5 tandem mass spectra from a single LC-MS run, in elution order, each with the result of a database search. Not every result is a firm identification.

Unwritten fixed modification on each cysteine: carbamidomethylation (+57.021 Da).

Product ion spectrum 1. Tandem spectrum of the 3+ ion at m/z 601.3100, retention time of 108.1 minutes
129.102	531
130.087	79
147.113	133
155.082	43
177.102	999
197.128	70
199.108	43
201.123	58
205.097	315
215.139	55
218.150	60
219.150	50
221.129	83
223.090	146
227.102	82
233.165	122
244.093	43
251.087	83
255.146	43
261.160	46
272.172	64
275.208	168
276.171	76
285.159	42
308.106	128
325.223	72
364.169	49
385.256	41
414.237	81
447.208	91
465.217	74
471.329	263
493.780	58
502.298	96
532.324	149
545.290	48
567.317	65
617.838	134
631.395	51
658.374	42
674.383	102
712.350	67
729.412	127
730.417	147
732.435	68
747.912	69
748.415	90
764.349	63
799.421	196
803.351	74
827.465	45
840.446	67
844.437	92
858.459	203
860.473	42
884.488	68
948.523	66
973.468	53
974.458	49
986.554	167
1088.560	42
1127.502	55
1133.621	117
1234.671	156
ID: FCFITFKEEEPVKK
Assignment confidence: 99%
Precursor mass error: -2.1 ppm
Source protein: Heterogeneous nuclear ribonucleoprotein D0 (HNRNPD, Q14103)
Fragment ions: y1-H2O at 129.102, y1-NH3 at 130.087, y1 at 147.113, y2 at 275.208, b2 at 308.106, internal-PVK at 325.223, y4 at 471.329, y8^2 at 493.780, y9^2 at 567.317, y10^2 at 617.838, y11^2 at 674.383, y6 at 729.412, y12^2 at 747.912, y12^2 M+1 at 748.415, y7-H2O at 840.446, y7 at 858.459, y8 at 986.554, y9 at 1133.621, y10 at 1234.671
Probably mixed in: SVTFHCALGPEVANVAK/3 at m/z 600.64, with y2 at 218.150, y5 at 502.298, b7 at 803.351, y8 at 827.465, y9 at 884.488

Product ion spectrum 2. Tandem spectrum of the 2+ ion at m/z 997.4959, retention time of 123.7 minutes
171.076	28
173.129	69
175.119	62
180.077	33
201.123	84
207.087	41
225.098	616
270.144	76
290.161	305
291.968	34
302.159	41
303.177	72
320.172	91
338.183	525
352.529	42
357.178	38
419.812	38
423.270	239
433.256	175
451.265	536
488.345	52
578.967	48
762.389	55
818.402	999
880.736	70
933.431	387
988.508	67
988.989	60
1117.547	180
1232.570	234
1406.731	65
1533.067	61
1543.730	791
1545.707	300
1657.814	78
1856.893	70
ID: HSLLPVDDAIN[Deamidated]GLSEEQR
Assignment confidence: 99%
Precursor mass error: +1.0 ppm
Source protein: Isovaleryl-CoA dehydrogenase, mitochondrial (IVD, P26440)
Fragment ions: internal-SL-CO at 173.129, y1 at 175.119, internal-SL at 201.123, b2-H2O at 207.087, b2 at 225.098, y2 at 303.177, b3-H2O at 320.172, b3 at 338.183, internal-AIN[Deamidated]G at 357.178, a4 at 423.270, b4-H2O at 433.256, b4 at 451.265, y7 at 818.402, y8 at 933.431, prec-NH3^2 at 988.989, y10 at 1117.547, y11 at 1232.570, y14 at 1543.730

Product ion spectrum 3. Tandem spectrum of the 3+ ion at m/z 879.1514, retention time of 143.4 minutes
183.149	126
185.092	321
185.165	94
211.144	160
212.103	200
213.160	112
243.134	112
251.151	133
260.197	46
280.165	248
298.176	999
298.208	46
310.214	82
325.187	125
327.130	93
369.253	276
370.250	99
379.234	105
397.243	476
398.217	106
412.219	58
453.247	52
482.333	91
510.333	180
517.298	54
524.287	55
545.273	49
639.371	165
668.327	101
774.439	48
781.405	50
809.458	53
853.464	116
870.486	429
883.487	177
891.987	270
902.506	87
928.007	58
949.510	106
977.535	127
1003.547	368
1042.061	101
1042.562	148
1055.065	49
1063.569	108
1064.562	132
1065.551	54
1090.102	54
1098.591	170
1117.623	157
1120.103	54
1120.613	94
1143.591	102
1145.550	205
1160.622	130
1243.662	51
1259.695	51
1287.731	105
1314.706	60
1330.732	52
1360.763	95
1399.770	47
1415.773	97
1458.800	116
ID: SPLVLEVDPNIQAVRTQ[Deamidated]EKEQIK
Assignment confidence: 70%
Also possible: SPLVLEVDPNIQAVR[Deamidated]TQEKEQIK, 25%
Source protein: Keratin, type II cytoskeletal 8 (KRT8, P05787)
Fragment ions, taking the likeliest candidate: internal-PL-CO at 183.149, b2 at 185.092, internal-LV-CO at 185.165, internal-PL at 211.144, internal-PN at 212.103, internal-LV at 213.160, internal-LE at 243.134, y2 at 260.197, b3-H2O at 280.165, b3 at 298.176, internal-PLV at 310.214, internal-PNI at 325.187, internal-DPN at 327.130, b4-H2O at 379.234, b4 at 397.243, internal-PNIQ at 453.247, a5 at 482.333, b5 at 510.333, y4 at 517.298, internal-PNIQA at 524.287, b6 at 639.371, y6 at 774.439, b8 at 853.464, y15-NH3^2 at 883.487, y15^2 at 891.987, y16^2 at 949.510, y18^2 at 1063.569, b10 at 1064.562, y19^2 at 1120.103, y19^2 M+1 at 1120.613, y9-NH3 at 1143.591, y9 at 1160.622, y10 at 1259.695, y11 at 1330.732, y12 at 1458.800

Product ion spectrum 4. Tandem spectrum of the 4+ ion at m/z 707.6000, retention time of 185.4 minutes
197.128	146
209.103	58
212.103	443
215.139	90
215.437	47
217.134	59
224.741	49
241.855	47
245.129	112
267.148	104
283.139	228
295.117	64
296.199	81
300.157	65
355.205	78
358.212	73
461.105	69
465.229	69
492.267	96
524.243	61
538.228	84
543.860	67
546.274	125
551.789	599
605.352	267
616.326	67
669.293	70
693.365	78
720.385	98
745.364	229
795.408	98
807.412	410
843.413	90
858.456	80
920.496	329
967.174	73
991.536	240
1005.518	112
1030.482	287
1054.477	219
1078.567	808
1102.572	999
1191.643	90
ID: DALTN[Deamidated]AVAHVDDMPNALSALSDLHAHK
Assignment confidence: 40%
Also possible: DALTNAVAHVDDMPN[Deamidated]ALSALSDLHAHK, 25%; DALTNAVAHVDDMPNALSALSDLHAHK via the M+1 peak, 20%
Source protein: Hemoglobin subunit alpha (HBA1, P69905)
Fragment ions, taking the likeliest candidate: y2-NH3 at 267.148, internal-PNA at 283.139, b3 at 300.157, y3 at 355.205, y4 at 492.267, y5 at 605.352, b13-NH3^2 at 669.293, y6 at 720.385, y7 at 807.412, y24^3 at 843.413, y8 at 920.496, y9 at 991.536, y10 at 1078.567, y11 at 1191.643

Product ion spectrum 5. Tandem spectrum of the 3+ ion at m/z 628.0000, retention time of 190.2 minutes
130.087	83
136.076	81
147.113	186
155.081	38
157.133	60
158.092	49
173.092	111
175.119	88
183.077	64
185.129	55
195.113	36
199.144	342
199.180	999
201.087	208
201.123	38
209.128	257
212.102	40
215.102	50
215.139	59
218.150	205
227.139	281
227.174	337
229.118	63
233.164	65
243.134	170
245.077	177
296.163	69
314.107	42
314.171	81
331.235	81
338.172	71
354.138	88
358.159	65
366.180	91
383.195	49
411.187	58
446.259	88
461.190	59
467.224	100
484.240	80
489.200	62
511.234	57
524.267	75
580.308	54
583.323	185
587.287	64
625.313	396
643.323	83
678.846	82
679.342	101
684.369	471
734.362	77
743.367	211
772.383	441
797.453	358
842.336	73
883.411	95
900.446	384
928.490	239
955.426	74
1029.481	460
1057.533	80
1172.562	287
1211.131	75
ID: [Acetyl]-KLLEALDEMLTHDIAK
Assignment confidence: 90%
Precursor mass error: -7.2 ppm
Source protein: EH domain-containing protein 2 (EHD2, Q9NZN4)
Fragment ions: y1-NH3 at 130.087, y1 at 147.113, b3^2 at 199.144, y2-NH3 at 201.123, y2 at 218.150, internal-LEA-H2O at 296.163, internal-LEA at 314.171, y3 at 331.235, internal-LDE at 358.159, internal-HDI at 366.180, y4 at 446.259, internal-LTHD at 467.224, internal-LDEM at 489.200, y5 at 583.323, y11^2 at 643.323, y12^2 at 678.846, y12^2 M+1 at 679.342, y6 at 684.369, y13-H2O^2 at 734.362, y13^2 at 743.367, y7 at 797.453, y8 at 928.490, y9 at 1057.533, y10 at 1172.562

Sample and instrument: The sample was obtained from Homo sapiens. Experimental condition: material: colon mucosa biopsy (sigmoid); clinical group: healthy control; method: nanoLC C18, Q Exactive Plus, positive DDA, label-free. Fragmentation was done with HCD.